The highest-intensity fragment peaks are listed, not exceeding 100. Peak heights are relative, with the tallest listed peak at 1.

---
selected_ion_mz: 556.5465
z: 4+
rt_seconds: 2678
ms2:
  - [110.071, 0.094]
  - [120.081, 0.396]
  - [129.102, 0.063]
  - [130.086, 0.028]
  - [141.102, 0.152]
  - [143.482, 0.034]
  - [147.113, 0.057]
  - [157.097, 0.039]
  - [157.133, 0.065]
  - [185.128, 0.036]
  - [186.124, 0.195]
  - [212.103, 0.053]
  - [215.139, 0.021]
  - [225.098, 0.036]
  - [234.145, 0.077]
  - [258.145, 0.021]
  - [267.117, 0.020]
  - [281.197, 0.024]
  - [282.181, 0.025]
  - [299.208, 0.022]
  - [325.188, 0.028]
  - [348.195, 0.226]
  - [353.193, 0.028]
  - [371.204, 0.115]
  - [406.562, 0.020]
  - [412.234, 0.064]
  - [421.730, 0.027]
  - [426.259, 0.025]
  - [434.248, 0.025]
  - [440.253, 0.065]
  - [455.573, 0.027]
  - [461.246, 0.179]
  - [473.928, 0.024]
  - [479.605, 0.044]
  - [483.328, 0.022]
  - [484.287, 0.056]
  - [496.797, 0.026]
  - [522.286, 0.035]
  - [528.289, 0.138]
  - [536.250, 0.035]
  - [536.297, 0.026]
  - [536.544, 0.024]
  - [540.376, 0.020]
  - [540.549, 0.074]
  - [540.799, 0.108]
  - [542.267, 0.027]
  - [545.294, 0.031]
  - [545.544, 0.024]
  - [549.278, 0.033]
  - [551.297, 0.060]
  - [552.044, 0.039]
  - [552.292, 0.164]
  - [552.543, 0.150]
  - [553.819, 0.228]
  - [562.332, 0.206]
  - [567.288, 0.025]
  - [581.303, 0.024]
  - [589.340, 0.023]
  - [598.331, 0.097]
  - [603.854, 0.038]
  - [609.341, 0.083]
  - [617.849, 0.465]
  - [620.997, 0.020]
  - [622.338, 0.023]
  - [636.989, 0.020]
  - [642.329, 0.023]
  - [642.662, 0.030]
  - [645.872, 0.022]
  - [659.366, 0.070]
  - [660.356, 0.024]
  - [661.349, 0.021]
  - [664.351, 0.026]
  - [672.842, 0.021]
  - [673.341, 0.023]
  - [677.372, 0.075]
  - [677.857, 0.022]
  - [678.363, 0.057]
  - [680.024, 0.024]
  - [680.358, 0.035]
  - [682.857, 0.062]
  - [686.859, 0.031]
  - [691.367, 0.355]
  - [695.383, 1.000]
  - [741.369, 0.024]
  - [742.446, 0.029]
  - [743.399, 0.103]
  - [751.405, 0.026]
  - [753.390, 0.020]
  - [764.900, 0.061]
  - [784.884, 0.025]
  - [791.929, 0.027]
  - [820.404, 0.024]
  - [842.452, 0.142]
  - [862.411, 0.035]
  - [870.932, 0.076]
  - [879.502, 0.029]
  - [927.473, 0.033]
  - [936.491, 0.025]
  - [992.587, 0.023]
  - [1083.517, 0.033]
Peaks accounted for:
ion	m/z
Imm-H	110.071
Imm-F	120.081
y1-H2O	129.102
y1-NH3	130.086
b2-H2O++	141.102
y1	147.113
int. LA-CO	157.133
int. LA	185.128
int. PN	212.103
int. LT	215.139
int. SH	225.098
y2	234.145
b2-H2O	281.197
b2-NH3	282.181
b2	299.208
int. PNI	325.188
y6++	348.195
y3-H2O	353.193
y3	371.204
b11+++	412.234
y7++	421.730
b8++	440.253
b12+++	461.246
b4	483.328
y4	484.287
b9++	496.797
parent-CH4SO++++	540.549
parent-CH4SO++++ isotope	540.799
int. PNIHS	549.278
parent-H2O++++	552.044
parent-NH3++++	552.292
parent-NH3++++ isotope	552.543
b10++	553.819
y5-NH3	581.303
y5	598.331
b11-NH3++	609.341
b11++	617.849
y17+++	642.329
y17+++ isotope	642.662
y11++	672.842
y11++ isotope	673.341
y6-H2O	677.372
y6-NH3	678.363
y18+++	680.024
y18+++ isotope	680.358
b12-NH3++	682.857
b12++	691.367
y6	695.383
y12++	741.369
b7	742.446
b13++	764.900
y13++	784.884
y14++	820.404
y7	842.452
y15-NH3++	862.411
y15++	870.932
b8	879.502
y16++	927.473
b9	992.587
Possible sequences:
- K[+57.0215]LALTASHINQM[+15.9949]FPNIHSK (tentative)
- [+57.0215]-KLALTASHINQM[+15.9949]FPNIHSK (speculative)
These differ only in where the modification sits.
Source protein: Condensin complex subunit dpy-26 (dpy-26, G5EGE9) | Location: 958-976 | Taxon: Caenorhabditis elegans

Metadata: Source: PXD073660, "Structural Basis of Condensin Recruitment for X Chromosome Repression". Origin (species): Caenorhabditis elegans. The study asks how the C. elegans dosage compensation condensin IDC is recruited to the X chromosomes and identifies SDC-3 as an adaptor binding the DPY-27 elbow. Purified recombinant condensin IDC subcomplexes and SDC-3 fragments were cross-linked with BS3 and analysed by cross-linking mass spectrometry to support cryo-EM structural modelling. Sample conditions: treatment: BS3 cross-linking; dose: 0.5 mM BS3; extract: in-gel trypsin digest of cross-linked bands. Proteins were proteolysed with trypsin. The instrument in this experiment was Orbitrap Ascend.